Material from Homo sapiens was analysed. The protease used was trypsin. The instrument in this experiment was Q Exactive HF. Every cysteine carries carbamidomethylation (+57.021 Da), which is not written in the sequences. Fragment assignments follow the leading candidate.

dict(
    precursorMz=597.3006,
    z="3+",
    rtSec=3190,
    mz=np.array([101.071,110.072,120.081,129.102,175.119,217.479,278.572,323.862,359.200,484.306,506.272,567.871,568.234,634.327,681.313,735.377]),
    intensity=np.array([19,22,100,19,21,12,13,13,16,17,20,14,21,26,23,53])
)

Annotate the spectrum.
m/z 175.119: y1
m/z 359.200: y3
m/z 506.272: y4
m/z 634.327: y5
m/z 735.377: y6
m/z 568.234: b5
m/z 681.313: b6
m/z 101.071: Imm-Q
m/z 110.072: Imm-H
m/z 120.081: Imm-F

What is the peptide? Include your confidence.
  SEHDVLFQVTQFPSR	0.99

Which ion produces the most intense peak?
m/z 120.081 is identified as Imm-F, representing the immonium ion of phenylalanine.

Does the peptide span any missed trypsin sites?
The peptide contains none.

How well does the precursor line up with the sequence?
We calculate m/z 597.3004, so the error is +0.3 ppm.